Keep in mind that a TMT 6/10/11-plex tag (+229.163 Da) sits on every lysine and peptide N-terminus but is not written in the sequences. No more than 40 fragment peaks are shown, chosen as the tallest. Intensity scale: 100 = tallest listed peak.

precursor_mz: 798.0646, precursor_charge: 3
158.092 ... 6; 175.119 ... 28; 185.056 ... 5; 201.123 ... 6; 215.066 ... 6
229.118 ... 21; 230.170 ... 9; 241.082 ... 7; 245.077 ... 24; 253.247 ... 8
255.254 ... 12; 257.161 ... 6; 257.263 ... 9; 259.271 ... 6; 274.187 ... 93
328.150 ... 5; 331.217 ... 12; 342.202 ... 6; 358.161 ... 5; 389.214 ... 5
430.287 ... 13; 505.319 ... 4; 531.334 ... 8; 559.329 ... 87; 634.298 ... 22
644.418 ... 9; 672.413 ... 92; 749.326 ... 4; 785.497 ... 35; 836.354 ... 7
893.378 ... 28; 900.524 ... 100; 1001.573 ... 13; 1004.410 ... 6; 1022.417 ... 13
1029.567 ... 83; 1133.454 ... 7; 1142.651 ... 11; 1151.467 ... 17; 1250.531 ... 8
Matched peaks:
y1-NH3 158.092
y1 175.119
VE-CO internal 201.123
VE internal 229.118
tag ion 230.170
DE internal 245.077
y2-NH3 257.161
y2 274.187
b1 331.217
VEI internal 342.202
LDE internal 358.161
y3 389.214
b2 430.287
a3 531.334
b3 559.329
y5 634.298
a4 644.418
b4 672.413
y6 749.326
b5 785.497
y7 836.354
y8 893.378
b6 900.524
a7 1001.573
y9-H2O 1004.410
y9 1022.417
b7 1029.567
y10-H2O 1133.454
b8 1142.651
y10 1151.467
y11 1250.531
Plausible peptides:
- TVEILDELVEEGSDNMDVR (confidence 0.99)
Chemical formula: C97[13C]4H167N24[15N]O39S
Monoisotopic mass: 2391.1678 Da
Share of listed intensity explained: 93%
Backbone bonds with an ion: 17 of 18
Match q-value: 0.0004
Protein's organism: Pisum sativum
Order not fixed by the main ion series: N15-M16

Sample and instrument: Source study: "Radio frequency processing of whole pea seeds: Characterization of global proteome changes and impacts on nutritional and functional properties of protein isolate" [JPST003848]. The sample was sourced from Lathyrus oleraceus subsp. oleraceus. Sample conditions: material: seed protein isolate. Enzymatic digestion was performed using trypsin. Spectra were acquired on Q Exactive.